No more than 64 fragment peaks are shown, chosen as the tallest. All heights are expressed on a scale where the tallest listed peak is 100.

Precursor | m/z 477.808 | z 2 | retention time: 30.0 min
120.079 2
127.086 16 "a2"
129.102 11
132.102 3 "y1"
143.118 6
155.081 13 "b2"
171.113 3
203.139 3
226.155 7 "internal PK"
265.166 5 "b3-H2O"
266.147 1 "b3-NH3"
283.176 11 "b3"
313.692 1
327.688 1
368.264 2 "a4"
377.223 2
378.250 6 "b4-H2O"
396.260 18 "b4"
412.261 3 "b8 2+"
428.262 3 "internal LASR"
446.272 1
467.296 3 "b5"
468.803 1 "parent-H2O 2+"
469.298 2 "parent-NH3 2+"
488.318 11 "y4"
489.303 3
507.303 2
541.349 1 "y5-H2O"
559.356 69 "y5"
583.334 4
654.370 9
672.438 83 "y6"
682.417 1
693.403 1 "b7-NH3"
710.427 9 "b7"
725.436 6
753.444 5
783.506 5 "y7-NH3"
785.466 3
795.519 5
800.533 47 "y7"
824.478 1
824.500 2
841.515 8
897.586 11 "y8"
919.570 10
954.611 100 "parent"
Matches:
- GPKLASRIL 99%
Mods: none
Theoretical neutral mass: 953.6022 Da
Share of listed intensity explained: 83%
Backbone bonds with an ion: 7 of 8
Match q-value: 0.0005

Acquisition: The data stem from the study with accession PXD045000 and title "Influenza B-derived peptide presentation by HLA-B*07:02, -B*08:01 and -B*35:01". The sample was sourced from Homo sapiens. No protease was used to prepare these peptides. What were the spectra measured on? Q Exactive.